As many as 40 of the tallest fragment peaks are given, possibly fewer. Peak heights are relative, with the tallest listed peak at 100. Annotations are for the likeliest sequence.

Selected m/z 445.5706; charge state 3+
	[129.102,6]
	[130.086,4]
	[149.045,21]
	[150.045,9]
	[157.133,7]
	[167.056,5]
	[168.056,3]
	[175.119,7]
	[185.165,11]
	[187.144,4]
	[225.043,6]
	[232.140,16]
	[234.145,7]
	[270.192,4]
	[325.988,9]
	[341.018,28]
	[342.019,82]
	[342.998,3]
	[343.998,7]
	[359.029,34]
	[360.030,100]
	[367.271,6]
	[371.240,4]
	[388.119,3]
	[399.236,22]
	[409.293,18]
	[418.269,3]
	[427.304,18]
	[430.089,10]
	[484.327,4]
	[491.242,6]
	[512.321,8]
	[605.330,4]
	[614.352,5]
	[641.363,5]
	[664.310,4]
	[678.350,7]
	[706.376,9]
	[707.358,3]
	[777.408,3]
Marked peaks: 129.102 (y1-H2O+); 130.086 (y1-NH3+); 234.145 (y2+); 270.192 (b2+); 371.240 (a3+); 399.236 (b3+); 418.269 (y4+); 484.327 (a4+); 512.321 (b4+); 641.363 (b5+)
Ranking:
1. RLEIEEM[Oxidation]ALSK: 90%
Modified residues: oxidation on M7; Elemental formula: C56H99N15O20S; Calculated monoisotopic mass: 1333.6912 Da; Share of listed intensity explained: 13%; Bonds covered: 6 of 10; Protein match: Chaperone protein ClpB (clpB, P9WPD1); Protein's organism: Mycobacterium tuberculosis

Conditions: The sample under study is from Mycobacterium tuberculosis H37Rv. The protease here was trypsin. Recorded on Orbitrap Eclipse.